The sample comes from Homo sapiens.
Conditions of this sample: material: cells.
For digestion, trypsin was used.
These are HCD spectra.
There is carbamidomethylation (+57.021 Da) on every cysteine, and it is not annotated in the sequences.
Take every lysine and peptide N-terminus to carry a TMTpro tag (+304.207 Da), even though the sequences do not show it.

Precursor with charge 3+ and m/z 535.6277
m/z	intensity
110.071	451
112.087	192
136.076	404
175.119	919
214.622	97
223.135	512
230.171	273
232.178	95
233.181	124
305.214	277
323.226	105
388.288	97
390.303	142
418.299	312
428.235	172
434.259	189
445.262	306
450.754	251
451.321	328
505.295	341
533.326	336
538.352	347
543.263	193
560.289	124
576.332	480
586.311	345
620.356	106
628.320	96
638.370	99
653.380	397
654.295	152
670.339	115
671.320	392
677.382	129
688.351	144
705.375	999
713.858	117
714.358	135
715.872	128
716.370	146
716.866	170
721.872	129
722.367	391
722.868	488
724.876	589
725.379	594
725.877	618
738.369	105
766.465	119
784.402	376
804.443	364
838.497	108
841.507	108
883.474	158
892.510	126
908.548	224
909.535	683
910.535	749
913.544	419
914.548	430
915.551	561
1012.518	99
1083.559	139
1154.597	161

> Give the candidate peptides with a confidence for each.
EAAEVLQN[+0.9840]NRR, almost certain, 99%

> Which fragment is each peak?
immonium R-NH3 = 112.087; y1 = 175.119; y3-NH3^2 = 214.622; y3^2 = 223.135; whole tag = 305.214; y3-NH3 = 428.235; b1 = 434.259; y3 = 445.262; y7^2 = 450.754; b2 = 505.295; y4-NH3 = 543.263; y4 = 560.289; b3 = 576.332; y10^2 = 586.311; y5-NH3 = 671.320; a4 = 677.382; y5 = 688.351; b4 = 705.375; y6-NH3 = 784.402; b5 = 804.443; y7-NH3 = 883.474; y8-NH3 = 1012.518; y9-NH3 = 1083.559; y10-NH3 = 1154.597

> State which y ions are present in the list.
y1, y3, y4, y5, y7 and y10.

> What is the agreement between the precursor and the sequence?
Since the calculated m/z is 535.6274, the error works out to +0.6 ppm.

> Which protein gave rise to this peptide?
NEDD8-conjugating enzyme Ubc12 (UBE2M, P61081), residues 148 to 158.